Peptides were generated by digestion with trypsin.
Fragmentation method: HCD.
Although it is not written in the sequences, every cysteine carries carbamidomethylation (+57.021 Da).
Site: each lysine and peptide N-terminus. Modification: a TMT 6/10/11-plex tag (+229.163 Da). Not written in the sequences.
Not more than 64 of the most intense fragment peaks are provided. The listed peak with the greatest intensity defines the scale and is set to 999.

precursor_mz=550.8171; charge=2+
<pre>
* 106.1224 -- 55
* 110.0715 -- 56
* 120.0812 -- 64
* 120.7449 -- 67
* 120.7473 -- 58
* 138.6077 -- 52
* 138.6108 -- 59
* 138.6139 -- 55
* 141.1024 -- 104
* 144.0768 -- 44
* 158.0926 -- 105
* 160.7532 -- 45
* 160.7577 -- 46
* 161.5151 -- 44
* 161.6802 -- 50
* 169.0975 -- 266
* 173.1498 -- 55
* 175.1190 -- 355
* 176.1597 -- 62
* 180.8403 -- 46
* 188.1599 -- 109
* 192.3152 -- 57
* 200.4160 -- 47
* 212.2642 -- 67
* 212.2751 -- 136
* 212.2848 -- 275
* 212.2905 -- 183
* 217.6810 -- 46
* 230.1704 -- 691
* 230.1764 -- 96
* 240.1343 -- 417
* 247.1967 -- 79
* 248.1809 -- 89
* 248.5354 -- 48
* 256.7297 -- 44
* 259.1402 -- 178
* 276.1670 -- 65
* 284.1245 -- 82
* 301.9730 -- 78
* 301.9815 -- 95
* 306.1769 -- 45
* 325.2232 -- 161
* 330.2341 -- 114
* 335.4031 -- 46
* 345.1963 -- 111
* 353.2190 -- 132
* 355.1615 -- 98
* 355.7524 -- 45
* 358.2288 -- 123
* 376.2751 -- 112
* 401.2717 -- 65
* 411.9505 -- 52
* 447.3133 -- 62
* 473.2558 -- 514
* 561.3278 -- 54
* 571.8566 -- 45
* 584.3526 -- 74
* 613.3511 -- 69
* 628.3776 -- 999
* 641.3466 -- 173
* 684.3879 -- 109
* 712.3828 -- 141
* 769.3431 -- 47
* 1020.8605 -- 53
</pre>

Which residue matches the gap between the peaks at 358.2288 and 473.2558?
The match is aspartate (D): gap 115.0270, residue mass 115.0269.

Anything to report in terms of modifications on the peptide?
None.

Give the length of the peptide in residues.
It has 8 residues.

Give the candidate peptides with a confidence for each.
QDPAAITR [99%]

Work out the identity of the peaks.
m/z 158.09: y1-NH3
m/z 175.12: y1
m/z 230.17: cleaved tag
m/z 240.13: internal PAA
m/z 259.14: y2-NH3
m/z 276.17: y2
m/z 284.12: internal DPA
m/z 306.18: y6-NH3++
m/z 330.23: a1
m/z 353.22: internal PAAI
m/z 355.16: internal DPAA
m/z 358.23: b1
m/z 473.26: b2
m/z 613.35: a4
m/z 628.38: y6
m/z 641.35: b4
m/z 684.39: a5
m/z 712.38: b5

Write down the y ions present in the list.
y1, y2 and y6.

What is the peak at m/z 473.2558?
The peak at m/z 473.2558 comes from b2, that is, the first 2 residues (QD), charge 1+.

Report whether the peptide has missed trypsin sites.
No site was missed.

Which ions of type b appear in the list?
b1, b2, b4 and b5.